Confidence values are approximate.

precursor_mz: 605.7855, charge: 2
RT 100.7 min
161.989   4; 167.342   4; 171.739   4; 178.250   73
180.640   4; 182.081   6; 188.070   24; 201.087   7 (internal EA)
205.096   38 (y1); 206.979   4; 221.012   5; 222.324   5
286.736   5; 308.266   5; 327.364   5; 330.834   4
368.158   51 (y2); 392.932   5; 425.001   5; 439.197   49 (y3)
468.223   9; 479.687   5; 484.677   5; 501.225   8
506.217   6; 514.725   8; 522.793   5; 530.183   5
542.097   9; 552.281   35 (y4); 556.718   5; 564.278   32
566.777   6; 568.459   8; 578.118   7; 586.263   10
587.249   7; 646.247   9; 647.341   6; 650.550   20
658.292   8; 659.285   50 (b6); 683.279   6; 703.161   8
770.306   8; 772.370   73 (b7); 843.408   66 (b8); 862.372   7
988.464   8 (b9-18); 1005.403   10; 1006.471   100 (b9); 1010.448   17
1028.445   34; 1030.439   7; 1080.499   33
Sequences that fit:
* EEATDLLAYW	fairly confident
Modified residues: none
Molecular formula: C56H79N11O19
Theoretical neutral mass: 1209.5554 Da
Precursor error: +0.9 ppm
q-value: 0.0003
Protein: Protein phosphatase Slingshot homolog 2 (SSH2, Q76I76)
Position in protein: 362-371
Residues whose order the peaks leave open: E1-L6

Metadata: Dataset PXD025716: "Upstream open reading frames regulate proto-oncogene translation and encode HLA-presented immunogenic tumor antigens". In terms of species, the sample is from Homo sapiens. Experimental condition: material: CD34-enriched hematopoietic progenitor cells from mobilized blood; clinical group: benign (no hematological malignancy); extract: HLA class I peptides (W6/32 immunoaffinity); method: nano-LC-MS/MS, Orbitrap Fusion Lumos, CID, positive. Keep in mind that nobody digested this sample with a protease before measuring it. Acquired with CID fragmentation.